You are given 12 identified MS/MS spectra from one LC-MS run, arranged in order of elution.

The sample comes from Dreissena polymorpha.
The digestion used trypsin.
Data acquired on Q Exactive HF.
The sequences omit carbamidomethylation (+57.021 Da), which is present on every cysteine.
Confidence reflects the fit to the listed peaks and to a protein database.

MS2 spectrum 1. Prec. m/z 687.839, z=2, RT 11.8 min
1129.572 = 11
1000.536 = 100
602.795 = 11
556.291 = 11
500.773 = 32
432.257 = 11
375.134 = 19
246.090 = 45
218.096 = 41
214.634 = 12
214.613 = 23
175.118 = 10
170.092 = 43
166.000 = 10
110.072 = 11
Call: NMEPVDKEKER [high, 90%]
Molecular formula: C56H95N17O21S
Backbone bonds with an ion: 4 of 10
Measured neutral mass: 1373.663 Da
Order not fixed by the main ion series: N1-M2, P4-E8, K9-E10
Peak labels: 175.118 (y1); 218.096 (a2); 246.090 (b2); 375.134 (b3); 432.257 (y3); 500.773 (y8 2+); 556.291 (y9-H2O 2+); 1000.536 (y8); 1129.572 (y9)

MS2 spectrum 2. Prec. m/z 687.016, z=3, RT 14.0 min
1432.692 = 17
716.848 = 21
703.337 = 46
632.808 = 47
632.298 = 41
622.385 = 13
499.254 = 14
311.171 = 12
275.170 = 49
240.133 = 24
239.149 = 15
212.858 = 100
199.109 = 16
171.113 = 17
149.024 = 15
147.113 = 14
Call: TPTAQKPAPVNNHAGGAGDGAK [high, 90%]
Molecular formula: C86H139N29O30
Backbone bonds with an ion: 8 of 21
Measured neutral mass: 2058.026 Da
Order not fixed by the main ion series: T1-P2, T3-Q5, P7-A8, P9-H13, G15-D19, G20-A21
Peak labels: 147.113 (y1); 171.113 (a2); 199.109 (b2); 275.170 (y3); 311.171 (PVN internal); 499.254 (b5); 632.298 (y8); 632.808 (y14 2+); 703.337 (y9); 716.848 (y16 2+); 1432.692 (y16)

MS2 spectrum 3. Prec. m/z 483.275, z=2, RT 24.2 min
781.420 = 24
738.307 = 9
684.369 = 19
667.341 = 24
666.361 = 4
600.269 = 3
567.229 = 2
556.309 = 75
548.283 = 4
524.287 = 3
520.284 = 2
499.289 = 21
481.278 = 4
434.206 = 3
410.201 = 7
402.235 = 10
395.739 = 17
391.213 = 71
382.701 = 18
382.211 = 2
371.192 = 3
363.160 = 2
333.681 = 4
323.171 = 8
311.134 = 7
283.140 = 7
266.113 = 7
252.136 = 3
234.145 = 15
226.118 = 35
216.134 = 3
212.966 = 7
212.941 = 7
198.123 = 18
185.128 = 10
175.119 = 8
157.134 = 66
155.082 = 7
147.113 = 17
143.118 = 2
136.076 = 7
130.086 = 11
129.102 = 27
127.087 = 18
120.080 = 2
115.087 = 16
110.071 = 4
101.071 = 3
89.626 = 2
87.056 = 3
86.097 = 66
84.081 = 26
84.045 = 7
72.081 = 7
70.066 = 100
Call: AIPQGPPASK [very high, 99%]
Molecular formula: C43H72N12O13
Backbone bonds with an ion: 7 of 9
Measured neutral mass: 964.535 Da
Order not fixed by the main ion series: A1-I2, P7-A8
Peak labels: 70.066 (P immonium); 84.045 (Q-NH3 immonium); 84.081 (K-NH3 immonium); 86.097 (L/I immonium); 101.071 (Q immonium); 127.087 (GP-CO internal); 129.102 (y1-H2O); 130.086 (y1-NH3); 147.113 (y1); 155.082 (GP internal); 157.134 (a2); 185.128 (b2); 198.123 (PQ-CO internal); 216.134 (y2-H2O); 226.118 (PQ internal); 234.145 (y2); 252.136 (GPP internal); 283.140 (PQG internal); 323.171 (GPPA internal); 333.681 (y7-H2O 2+); 382.211 (y8-H2O 2+); 382.701 (y8-NH3 2+); 391.213 (y8 2+); 402.235 (y4); 481.278 (y5-H2O); 499.289 (y5); 548.283 (PQGPPA internal); 556.309 (y6); 666.361 (y7-H2O); 667.341 (y7-NH3); 684.369 (y7); 781.420 (y8)

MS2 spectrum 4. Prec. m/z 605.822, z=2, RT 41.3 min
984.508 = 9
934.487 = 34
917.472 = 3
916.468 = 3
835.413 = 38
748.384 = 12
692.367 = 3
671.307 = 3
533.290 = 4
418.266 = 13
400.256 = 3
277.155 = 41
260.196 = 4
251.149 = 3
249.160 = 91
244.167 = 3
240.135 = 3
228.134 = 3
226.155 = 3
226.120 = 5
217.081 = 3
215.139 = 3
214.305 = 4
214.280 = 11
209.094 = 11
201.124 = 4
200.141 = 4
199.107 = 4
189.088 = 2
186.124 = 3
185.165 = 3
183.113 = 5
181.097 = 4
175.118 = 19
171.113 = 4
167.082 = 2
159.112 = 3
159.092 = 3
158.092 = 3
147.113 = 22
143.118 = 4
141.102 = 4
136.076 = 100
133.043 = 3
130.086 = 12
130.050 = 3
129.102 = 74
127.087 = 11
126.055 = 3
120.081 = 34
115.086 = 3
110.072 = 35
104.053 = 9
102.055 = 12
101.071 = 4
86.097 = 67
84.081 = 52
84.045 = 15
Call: YLVSGSADGTLK [very high, 99%]
Molecular formula: C53H87N13O19
Backbone bonds with an ion: 7 of 11
Measured neutral mass: 1209.629 Da
Order not fixed by the main ion series: Y1-L2, G5-A7, G9-T10
Peak labels: 84.081 (K-NH3 immonium); 86.097 (L/I immonium); 129.102 (y1-H2O); 130.086 (y1-NH3); 136.076 (Y immonium); 147.113 (y1); 215.139 (TL internal); 249.160 (a2); 260.196 (y2); 277.155 (b2); 400.256 (y4-H2O); 418.266 (y4); 533.290 (y5); 748.384 (y8); 835.413 (y9); 916.468 (y10-H2O); 917.472 (y10-H2O isotope); 934.487 (y10)

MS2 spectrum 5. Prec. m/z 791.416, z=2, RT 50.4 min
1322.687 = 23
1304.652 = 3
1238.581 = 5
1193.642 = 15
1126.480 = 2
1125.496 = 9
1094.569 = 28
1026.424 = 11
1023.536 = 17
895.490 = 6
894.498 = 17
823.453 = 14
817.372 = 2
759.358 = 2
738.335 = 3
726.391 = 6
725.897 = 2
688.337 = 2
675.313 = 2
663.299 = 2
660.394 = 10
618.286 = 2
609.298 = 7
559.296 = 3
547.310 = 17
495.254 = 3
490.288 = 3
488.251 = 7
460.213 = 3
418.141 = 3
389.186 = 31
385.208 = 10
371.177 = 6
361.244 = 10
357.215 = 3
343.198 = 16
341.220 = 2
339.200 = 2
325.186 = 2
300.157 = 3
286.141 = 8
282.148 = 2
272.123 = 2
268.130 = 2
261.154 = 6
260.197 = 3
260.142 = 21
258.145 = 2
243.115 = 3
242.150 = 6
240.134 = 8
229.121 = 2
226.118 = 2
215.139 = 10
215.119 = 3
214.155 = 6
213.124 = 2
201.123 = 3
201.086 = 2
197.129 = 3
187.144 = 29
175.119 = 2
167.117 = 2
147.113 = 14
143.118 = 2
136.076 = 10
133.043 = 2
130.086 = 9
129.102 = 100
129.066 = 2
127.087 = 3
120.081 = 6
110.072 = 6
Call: MKEVAEAYLGETIK [very high, 99%]
Molecular formula: C70H116N16O23S
Backbone bonds with an ion: 13 of 13
Measured neutral mass: 1580.817 Da
Order not fixed by the main ion series: none
Peak labels: 129.102 (y1-H2O); 130.086 (y1-NH3); 136.076 (Y immonium); 147.113 (y1); 187.144 (TI-CO internal); 197.129 (TI-H2O internal); 201.086 (AE internal); 201.123 (EV-CO internal); 215.139 (TI internal); 229.121 (EV internal); 240.134 (KE-H2O internal); 243.115 (b2-NH3); 258.145 (KE internal); 260.142 (b2); 260.197 (y2); 272.123 (AEA internal); 282.148 (EVA-H2O internal); 300.157 (EVA internal); 339.200 (KEV-H2O internal); 357.215 (KEV internal); 361.244 (y3); 371.177 (b3-H2O); 389.186 (b3); 488.251 (b4); 490.288 (y4); 547.310 (y5); 559.296 (b5); 660.394 (y6); 688.337 (b6); 725.897 (y13 2+); 759.358 (b7); 823.453 (y7); 894.498 (y8); 1023.536 (y9); 1094.569 (y10); 1193.642 (y11); 1304.652 (y12-H2O); 1322.687 (y12)

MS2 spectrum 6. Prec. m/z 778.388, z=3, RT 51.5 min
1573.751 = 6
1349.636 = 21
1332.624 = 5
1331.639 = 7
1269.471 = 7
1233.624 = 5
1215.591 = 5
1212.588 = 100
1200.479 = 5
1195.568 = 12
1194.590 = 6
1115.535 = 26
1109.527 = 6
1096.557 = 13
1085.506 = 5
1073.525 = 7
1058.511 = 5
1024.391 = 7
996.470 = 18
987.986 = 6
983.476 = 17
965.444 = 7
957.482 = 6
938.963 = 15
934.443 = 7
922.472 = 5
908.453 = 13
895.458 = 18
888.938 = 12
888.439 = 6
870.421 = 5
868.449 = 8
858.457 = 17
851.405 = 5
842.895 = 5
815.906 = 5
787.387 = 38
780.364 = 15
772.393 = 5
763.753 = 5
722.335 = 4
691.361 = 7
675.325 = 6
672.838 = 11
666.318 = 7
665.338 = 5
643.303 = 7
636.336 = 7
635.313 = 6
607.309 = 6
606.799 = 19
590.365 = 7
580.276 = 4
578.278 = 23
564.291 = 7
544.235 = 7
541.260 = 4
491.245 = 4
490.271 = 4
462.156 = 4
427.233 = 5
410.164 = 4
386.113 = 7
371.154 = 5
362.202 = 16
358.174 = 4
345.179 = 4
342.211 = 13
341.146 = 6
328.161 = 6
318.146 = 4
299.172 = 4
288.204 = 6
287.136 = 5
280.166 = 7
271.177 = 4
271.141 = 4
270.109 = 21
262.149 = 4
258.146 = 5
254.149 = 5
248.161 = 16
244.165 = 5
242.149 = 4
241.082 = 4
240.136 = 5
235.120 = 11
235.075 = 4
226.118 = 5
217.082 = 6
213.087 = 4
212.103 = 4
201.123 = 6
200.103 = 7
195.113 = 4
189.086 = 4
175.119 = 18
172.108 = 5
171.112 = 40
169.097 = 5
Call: VAM[Oxidation]SLLEPDQHIDYDKISSR [very high, 99%]
Molecular formula: C100H161N27O35S
Backbone bonds with an ion: 11 of 19
Measured neutral mass: 2332.142 Da
Order not fixed by the main ion series: V1-A2, S4-L5, L6-E7, P8-Q10, Y14-D15, K16-S18
Peak labels: 171.112 (b2); 175.119 (y1); 254.149 (b3-CH4SO); 262.149 (y2); 318.146 (b3); 341.146 (PDQ internal); 590.365 (y5); 672.838 (y11-NH3 2+); 772.393 (precursor-H2O 3+); 787.387 (y13 2+); 842.895 (y14-H2O 2+); 868.449 (y7); 908.453 (y15 2+); 983.476 (y8); 1073.525 (y18-NH3 2+); 1096.557 (y9); 1215.591 (y10-H2O); 1233.624 (y10); 1573.751 (y13)

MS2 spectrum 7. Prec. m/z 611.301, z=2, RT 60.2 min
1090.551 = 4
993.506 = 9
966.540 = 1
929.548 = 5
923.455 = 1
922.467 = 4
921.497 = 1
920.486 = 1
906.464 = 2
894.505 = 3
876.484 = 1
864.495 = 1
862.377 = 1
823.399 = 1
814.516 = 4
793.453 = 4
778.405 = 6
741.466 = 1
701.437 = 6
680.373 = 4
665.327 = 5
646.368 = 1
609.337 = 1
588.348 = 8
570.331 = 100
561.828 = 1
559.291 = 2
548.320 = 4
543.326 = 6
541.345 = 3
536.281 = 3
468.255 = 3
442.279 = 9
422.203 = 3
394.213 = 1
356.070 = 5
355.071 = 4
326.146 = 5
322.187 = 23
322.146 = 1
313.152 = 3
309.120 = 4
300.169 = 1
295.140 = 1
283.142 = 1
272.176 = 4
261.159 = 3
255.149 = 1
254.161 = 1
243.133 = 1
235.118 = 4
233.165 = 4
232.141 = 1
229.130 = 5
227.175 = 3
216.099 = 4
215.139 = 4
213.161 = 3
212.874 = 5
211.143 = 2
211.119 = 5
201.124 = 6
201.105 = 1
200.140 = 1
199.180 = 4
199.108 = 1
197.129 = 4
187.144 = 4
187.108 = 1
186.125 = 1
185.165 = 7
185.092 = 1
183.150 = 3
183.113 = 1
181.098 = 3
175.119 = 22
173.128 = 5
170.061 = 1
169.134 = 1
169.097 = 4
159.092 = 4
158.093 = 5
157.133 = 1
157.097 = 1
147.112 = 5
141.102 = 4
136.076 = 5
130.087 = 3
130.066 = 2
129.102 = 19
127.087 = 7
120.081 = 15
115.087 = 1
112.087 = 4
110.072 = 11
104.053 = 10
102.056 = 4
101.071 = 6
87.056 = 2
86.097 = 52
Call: MPSQLEVDFR [very high, 99%]
Molecular formula: C53H84N14O17S
Backbone bonds with an ion: 8 of 9
Measured neutral mass: 1220.587 Da
Order not fixed by the main ion series: V7-D8
Peak labels: 86.097 (L/I immonium); 101.071 (Q immonium); 102.056 (E immonium); 104.053 (M immonium); 112.087 (R-NH3 immonium); 120.081 (F immonium); 158.093 (y1-NH3); 175.119 (y1); 201.105 (a2); 295.140 (PSQ-H2O internal); 313.152 (PSQ internal); 322.187 (y2); 536.281 (y4); 665.327 (y5); 778.405 (y6); 906.464 (y7); 993.506 (y8); 1090.551 (y9)

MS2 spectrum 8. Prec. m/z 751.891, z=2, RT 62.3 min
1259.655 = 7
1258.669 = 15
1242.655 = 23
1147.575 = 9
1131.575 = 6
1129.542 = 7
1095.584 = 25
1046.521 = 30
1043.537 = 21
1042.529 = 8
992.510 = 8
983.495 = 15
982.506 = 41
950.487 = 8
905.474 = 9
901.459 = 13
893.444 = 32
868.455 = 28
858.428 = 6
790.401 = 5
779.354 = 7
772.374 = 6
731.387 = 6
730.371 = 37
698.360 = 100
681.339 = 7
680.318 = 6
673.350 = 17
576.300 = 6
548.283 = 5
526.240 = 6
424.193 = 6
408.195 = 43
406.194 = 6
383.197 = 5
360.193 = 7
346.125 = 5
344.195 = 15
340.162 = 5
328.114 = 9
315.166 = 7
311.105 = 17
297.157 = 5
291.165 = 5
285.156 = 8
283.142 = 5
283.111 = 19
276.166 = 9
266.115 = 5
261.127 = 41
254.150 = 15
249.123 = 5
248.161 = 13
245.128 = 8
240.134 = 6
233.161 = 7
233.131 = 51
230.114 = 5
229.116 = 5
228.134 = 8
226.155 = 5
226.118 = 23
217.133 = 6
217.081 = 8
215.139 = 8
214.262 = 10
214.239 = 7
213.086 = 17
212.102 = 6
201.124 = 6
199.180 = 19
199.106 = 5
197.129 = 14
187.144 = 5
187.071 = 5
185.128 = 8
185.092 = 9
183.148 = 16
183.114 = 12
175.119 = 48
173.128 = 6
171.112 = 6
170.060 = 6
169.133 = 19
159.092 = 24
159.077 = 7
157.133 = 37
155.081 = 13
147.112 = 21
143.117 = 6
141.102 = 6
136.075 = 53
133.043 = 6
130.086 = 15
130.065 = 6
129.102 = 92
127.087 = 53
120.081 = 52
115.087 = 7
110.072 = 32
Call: M[Oxidation]IFINGIPGANPSR [high, 90%]
Molecular formula: C66H107N19O19S
Backbone bonds with an ion: 6 of 13
Measured neutral mass: 1501.767 Da
Order not fixed by the main ion series: M1-I2, G6-I7, P8-S13
Peak labels: 120.081 (F immonium); 175.119 (y1); 197.129 (b2-CH4SO); 226.118 (PGA internal); 233.131 (a2); 261.127 (b2); 283.142 (ANP internal); 285.156 (ING internal); 340.162 (PGAN internal); 344.195 (b3-CH4SO); 408.195 (b3); 681.339 (y7-NH3); 698.360 (y7); 868.455 (y9); 982.506 (y10); 1095.584 (y11); 1242.655 (y12)

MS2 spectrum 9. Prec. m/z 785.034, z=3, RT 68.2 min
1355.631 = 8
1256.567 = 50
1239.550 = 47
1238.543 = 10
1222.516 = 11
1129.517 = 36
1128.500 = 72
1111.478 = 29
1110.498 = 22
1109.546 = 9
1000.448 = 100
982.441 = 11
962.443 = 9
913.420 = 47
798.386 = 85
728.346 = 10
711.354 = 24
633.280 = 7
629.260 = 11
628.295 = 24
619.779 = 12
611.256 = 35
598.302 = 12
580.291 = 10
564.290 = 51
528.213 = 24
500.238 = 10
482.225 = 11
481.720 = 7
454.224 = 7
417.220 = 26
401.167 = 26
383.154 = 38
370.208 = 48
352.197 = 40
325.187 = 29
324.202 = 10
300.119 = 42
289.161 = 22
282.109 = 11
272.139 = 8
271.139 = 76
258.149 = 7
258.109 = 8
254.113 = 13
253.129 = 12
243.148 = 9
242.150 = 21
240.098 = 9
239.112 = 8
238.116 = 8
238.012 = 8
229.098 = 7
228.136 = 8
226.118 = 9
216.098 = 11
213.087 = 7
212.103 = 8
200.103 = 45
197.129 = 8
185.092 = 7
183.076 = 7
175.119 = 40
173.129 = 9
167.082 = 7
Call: QAAVPMPSDTVQQSDSFFQNR [very high, 99%]
Molecular formula: C100H153N29O35S
Backbone bonds with an ion: 15 of 20
Measured neutral mass: 2352.080 Da
Order not fixed by the main ion series: Q1-A2, P5-M6, P7-T10
Peak labels: 167.082 (PS-H2O internal); 175.119 (y1); 183.076 (b2-NH3); 185.092 (PS internal); 197.129 (VP internal); 200.103 (b2); 216.098 (QS internal); 228.136 (VQ internal); 229.098 (PM internal); 242.150 (AAV internal); 243.148 (a3); 253.129 (b3-H2O); 254.113 (b3-NH3); 271.139 (b3); 272.139 (y2-NH3); 282.109 (PSD-H2O internal); 289.161 (y2); 300.119 (PSD internal); 352.197 (b4-H2O); 370.208 (b4); 401.167 (PSDT internal); 417.220 (y3); 500.238 (PSDTV internal); 528.213 (PMPSD internal); 564.290 (y4); 580.291 (b6-H2O); 598.302 (b6); 619.779 (y10-H2O 2+); 628.295 (PSDTVQ internal); 629.260 (PMPSDT internal); 711.354 (y5); 798.386 (y6); 913.420 (y7); 982.441 (y8-H2O); 1000.448 (y8); 1110.498 (y9-H2O); 1111.478 (y9-NH3); 1128.500 (y9); 1238.543 (y10-H2O); 1239.550 (y10-NH3); 1256.567 (y10); 1355.631 (y11)

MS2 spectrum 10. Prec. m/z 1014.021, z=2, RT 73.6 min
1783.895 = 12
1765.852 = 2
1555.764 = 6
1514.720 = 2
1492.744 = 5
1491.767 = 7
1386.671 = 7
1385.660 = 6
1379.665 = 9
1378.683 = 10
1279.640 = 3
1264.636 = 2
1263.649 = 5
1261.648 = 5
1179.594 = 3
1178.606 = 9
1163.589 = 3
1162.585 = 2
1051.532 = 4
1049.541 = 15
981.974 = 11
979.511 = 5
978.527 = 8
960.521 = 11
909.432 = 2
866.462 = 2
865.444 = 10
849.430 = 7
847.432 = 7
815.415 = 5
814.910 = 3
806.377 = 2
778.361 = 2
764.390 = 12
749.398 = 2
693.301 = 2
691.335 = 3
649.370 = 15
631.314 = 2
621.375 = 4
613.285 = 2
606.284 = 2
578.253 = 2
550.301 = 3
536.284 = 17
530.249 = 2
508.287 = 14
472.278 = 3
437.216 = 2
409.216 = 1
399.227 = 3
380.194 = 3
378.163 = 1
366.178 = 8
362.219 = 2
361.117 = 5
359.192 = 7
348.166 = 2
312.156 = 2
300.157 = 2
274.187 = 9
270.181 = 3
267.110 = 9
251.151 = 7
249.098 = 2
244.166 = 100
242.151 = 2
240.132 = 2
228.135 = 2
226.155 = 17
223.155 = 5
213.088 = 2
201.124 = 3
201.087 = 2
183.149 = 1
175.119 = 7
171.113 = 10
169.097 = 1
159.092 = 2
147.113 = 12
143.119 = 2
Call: VAVEHLDTIAETFEIDPK [very high, 99%]
Molecular formula: C91H143N21O31
Backbone bonds with an ion: 14 of 17
Measured neutral mass: 2026.027 Da
Order not fixed by the main ion series: V1-A2, A10-E11, F13-E14
Peak labels: 143.119 (a2); 147.113 (y1); 171.113 (b2); 201.087 (AE internal); 213.088 (DP internal); 223.155 (HL-CO internal); 226.155 (y2-H2O); 244.166 (y2); 249.098 (EH-H2O internal); 251.151 (HL internal); 267.110 (EH internal); 270.181 (b3); 300.157 (AVE internal); 348.166 (VEH-H2O internal); 359.192 (y3); 366.178 (VEH internal); 380.194 (EHL internal); 399.227 (b4); 437.216 (AVEH internal); 472.278 (y4); 508.287 (a5); 536.284 (b5); 621.375 (a6); 649.370 (b6); 764.390 (b7); 814.910 (y14 2+); 815.415 (y14 2+ isotope); 847.432 (b8-H2O); 849.430 (y7); 865.444 (b8); 960.521 (b9-H2O); 978.527 (b9); 1162.585 (y10); 1163.589 (y10 isotope); 1178.606 (b11); 1261.648 (b12-H2O); 1263.649 (y11); 1279.640 (b12); 1378.683 (y12); 1491.767 (y13); 1555.764 (b14); 1765.852 (b16-H2O); 1783.895 (b16)

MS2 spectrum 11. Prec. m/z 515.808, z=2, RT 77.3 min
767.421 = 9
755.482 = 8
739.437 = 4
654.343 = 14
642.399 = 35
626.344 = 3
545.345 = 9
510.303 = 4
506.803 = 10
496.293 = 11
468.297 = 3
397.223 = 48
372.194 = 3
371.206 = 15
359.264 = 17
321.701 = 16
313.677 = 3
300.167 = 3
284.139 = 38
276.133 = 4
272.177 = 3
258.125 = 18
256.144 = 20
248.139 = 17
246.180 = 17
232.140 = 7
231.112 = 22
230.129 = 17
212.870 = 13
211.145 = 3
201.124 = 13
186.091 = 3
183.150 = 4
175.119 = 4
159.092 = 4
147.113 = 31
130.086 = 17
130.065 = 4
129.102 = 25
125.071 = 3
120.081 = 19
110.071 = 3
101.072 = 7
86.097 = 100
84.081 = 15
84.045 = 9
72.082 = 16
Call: QFLPWLVK [very high, 99%]
Molecular formula: C53H79N11O10
Backbone bonds with an ion: 6 of 7
Measured neutral mass: 1029.601 Da
Order not fixed by the main ion series: Q1-F2
Peak labels: 72.082 (V immonium); 84.045 (Q-NH3 immonium); 84.081 (K-NH3 immonium); 86.097 (L/I immonium); 101.072 (a1); 120.081 (F immonium); 129.102 (y1-H2O); 130.086 (y1-NH3); 147.113 (y1); 159.092 (W immonium); 183.150 (LP-CO internal); 211.145 (LP internal); 246.180 (y2); 248.139 (a2); 256.144 (PW-CO internal); 258.125 (b2-H2O); 276.133 (b2); 284.139 (PW internal); 321.701 (y5 2+); 359.264 (y3); 371.206 (b3-H2O); 372.194 (b3-NH3); 397.223 (LPW internal); 496.293 (PWLV internal); 506.803 (precursor-H2O 2+); 510.303 (LPWL internal); 545.345 (y4); 642.399 (y5); 654.343 (b5-H2O); 755.482 (y6); 767.421 (b6-H2O)

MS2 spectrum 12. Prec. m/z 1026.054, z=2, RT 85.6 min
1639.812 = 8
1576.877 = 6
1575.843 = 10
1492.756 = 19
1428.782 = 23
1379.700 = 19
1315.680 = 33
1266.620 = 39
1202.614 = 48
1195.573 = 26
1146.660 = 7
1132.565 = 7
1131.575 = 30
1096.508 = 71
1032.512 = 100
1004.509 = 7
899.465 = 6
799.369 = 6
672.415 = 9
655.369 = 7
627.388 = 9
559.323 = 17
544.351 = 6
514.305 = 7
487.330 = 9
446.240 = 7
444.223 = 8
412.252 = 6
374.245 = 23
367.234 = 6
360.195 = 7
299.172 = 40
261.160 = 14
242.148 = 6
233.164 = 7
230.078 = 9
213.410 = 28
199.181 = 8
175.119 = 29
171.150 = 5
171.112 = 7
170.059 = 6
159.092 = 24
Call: IGQLFLIAVPAEFTTM[Oxidation]AGR [very high, 99%]
Molecular formula: C94H151N23O26S
Backbone bonds with an ion: 10 of 18
Measured neutral mass: 2050.093 Da
Order not fixed by the main ion series: I1-G2, P10-E12, F13-G18
Peak labels: 171.112 (b2); 175.119 (y1); 299.172 (b3); 374.245 (LFL internal); 412.252 (b4); 446.240 (GQLF internal); 487.330 (LFLI internal); 559.323 (b5); 655.369 (b6-NH3); 672.415 (b6); 799.369 (y7); 1032.512 (y10-CH4SO); 1096.508 (y10); 1131.575 (y11-CH4SO); 1195.573 (y11); 1202.614 (y12-CH4SO); 1266.620 (y12); 1379.700 (y13); 1428.782 (y14-CH4SO); 1492.756 (y14); 1575.843 (y15-CH4SO)